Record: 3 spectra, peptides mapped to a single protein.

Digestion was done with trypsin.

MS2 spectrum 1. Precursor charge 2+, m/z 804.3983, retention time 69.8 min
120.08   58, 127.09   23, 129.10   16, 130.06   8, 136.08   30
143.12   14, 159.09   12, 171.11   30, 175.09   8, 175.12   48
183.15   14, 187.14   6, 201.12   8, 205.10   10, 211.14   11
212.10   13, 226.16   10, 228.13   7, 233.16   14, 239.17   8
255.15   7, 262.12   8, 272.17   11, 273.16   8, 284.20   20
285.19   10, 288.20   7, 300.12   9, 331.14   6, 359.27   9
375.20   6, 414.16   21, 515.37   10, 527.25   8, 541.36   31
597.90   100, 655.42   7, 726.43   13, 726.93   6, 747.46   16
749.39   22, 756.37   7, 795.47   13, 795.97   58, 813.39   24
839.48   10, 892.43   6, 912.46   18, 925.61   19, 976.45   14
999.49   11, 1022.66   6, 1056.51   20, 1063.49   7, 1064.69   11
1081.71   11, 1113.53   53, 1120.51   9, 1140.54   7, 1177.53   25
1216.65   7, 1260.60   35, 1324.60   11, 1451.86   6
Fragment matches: {"y(1)+": 175.12, "y(2)+": 288.20, "y(6)+": 756.37, "y(7)+": 813.39, "y(8)+": 976.45, "y(9)+": 1063.49, "y(10)+": 1120.51, "y(11)+": 1177.53, "y(12)+": 1324.60, "b(2)+": 171.11, "b(3)+": 284.20, "y(7)-CH4SO+": 749.39, "y(8)-CH4SO+": 912.46, "y(9)-CH4SO+": 999.49, "y(10)-CH4SO+": 1056.51, "y(11)-CH4SO+": 1113.53, "y(12)-CH4SO+": 1260.60, "a(2)+": 143.12, "internal FGG": 262.12, "internal GIFG": 375.20, "imm F": 120.08, "imm Y": 136.08}
Match: IGIFGGSYGGYM[+15.9949]TLR (99%)

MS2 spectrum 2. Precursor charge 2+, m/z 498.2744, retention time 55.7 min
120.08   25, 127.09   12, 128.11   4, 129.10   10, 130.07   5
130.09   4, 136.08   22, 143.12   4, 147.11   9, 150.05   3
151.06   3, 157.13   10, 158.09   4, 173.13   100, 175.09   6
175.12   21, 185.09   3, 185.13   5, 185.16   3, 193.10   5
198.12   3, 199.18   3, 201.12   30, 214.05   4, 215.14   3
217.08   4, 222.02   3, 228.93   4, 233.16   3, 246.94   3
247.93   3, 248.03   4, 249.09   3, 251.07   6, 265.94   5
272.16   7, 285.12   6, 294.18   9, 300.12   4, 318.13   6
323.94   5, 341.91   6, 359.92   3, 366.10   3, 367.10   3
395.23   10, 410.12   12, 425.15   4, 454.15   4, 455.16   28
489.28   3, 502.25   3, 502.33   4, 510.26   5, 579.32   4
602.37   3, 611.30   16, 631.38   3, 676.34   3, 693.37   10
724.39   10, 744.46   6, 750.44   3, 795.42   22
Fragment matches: {"y(1)+": 147.11, "y(2)+": 294.18, "y(3)+": 395.23, "y(4)+": 510.26, "y(5)+": 611.30, "y(6)+": 724.39, "y(7)+": 795.42, "b(2)+": 201.12, "b(3)+": 272.16, "y(1)-H2O+": 129.10, "y(1)-NH3+": 130.09, "a(2)+": 173.13, "internal LA-CO": 157.13, "internal LA": 185.13, "internal IT": 215.14, "internal TD": 217.08, "internal TDT-H2O": 300.12, "internal TDT": 318.13, "imm F": 120.08}
Match: SLAITDTFK (99%)

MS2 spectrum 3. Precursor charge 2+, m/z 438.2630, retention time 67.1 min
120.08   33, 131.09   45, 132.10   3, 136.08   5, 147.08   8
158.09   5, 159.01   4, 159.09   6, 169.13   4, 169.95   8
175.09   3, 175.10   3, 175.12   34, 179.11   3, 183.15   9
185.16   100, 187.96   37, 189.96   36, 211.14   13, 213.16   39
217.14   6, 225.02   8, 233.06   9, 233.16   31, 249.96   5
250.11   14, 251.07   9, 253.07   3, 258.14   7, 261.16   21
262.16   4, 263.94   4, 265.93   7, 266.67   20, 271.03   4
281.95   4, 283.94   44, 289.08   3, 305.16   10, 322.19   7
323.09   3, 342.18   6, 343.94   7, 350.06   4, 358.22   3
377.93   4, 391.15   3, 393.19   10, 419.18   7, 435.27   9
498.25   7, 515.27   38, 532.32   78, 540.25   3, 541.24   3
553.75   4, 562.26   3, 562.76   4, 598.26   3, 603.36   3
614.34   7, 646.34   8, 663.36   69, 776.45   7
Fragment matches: {"y(1)+": 175.12, "y(2)+": 322.19, "y(3)+": 435.27, "y(4)+": 532.32, "y(4)++": 266.67, "y(5)+": 663.36, "y(6)+": 776.45, "b(2)+": 213.16, "y(1)-NH3+": 158.09, "y(2)-NH3+": 305.16, "y(5)-NH3+": 646.34, "a(2)+": 185.16, "internal PL-CO": 183.15, "internal PL": 211.14, "internal LF-CO": 233.16, "internal LF": 261.16, "internal IMP": 342.18, "internal PLF": 358.22, "imm F": 120.08}
Match: VIMPLFR (99%)

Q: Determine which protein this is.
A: Peptidase S9 prolyl oligopeptidase catalytic domain-containing protein (PTSG_09843, F2UNB1, Salpingoeca rosetta).

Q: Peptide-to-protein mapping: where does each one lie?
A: VIMPLFR (453-459), IGIFGGSYGGYMTLR (504-518), SLAITDTFK (519-527).

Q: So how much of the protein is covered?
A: The coverage comes to 31 of 654 residues, or 5%.